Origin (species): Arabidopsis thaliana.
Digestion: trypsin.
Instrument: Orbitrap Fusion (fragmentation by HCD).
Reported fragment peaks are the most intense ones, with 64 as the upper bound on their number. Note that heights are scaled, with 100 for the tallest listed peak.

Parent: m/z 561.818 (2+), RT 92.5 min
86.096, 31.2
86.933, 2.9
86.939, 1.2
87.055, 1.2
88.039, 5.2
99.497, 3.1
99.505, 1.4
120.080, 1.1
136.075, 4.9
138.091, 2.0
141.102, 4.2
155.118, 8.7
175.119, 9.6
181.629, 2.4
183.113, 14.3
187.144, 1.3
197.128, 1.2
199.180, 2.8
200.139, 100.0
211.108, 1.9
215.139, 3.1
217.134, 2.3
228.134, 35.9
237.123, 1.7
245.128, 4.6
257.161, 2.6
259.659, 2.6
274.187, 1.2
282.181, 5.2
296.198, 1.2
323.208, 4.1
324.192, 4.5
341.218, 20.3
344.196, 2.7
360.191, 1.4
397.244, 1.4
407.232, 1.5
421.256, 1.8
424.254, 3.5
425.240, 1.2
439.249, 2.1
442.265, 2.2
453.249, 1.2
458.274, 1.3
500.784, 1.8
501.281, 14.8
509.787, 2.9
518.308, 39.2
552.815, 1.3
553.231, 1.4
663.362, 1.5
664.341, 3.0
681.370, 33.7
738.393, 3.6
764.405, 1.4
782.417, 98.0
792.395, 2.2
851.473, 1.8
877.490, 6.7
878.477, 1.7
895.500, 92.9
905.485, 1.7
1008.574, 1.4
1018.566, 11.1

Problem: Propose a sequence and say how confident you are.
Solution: NLLTYPFVR
Probability: 99%
Competing matches: none found

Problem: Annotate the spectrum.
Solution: [(86.096, "imm(L/I)"), (87.055, "a1"), (120.080, "imm(F)"), (136.075, "imm(Y)"), (175.119, "y1"), (187.144, "internal-LT-CO"), (197.128, "internal-LT-H2O"), (200.139, "a2"), (211.108, "b2-NH3"), (215.139, "internal-LT"), (217.134, "internal-PF-CO"), (228.134, "b2"), (245.128, "internal-PF"), (257.161, "y2-NH3"), (259.659, "y4++"), (274.187, "y2"), (323.208, "b3-H2O"), (324.192, "b3-NH3"), (341.218, "b3"), (344.196, "internal-PFV"), (421.256, "y3"), (424.254, "b4-H2O"), (425.240, "b4-NH3"), (439.249, "y7-H2O++"), (442.265, "b4"), (501.281, "y4-NH3"), (518.308, "y4"), (552.815, "parent-H2O++"), (664.341, "y5-NH3"), (681.370, "y5"), (764.405, "y6-H2O"), (782.417, "y6"), (877.490, "y7-H2O"), (878.477, "y7-NH3"), (895.500, "y7")]

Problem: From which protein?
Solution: Beta carbonic anhydrase 1, chloroplastic (BCA1, P27140), residues 291 to 299 (not unique: other genes encoding it, 8).

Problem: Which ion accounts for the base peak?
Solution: It is a2 at m/z 200.139: the first 2 residues (NL), charge 1+, minus CO.

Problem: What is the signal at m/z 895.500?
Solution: The ion y7 accounts for m/z 895.500: the last 7 residues (LTYPFVR), charge 1+.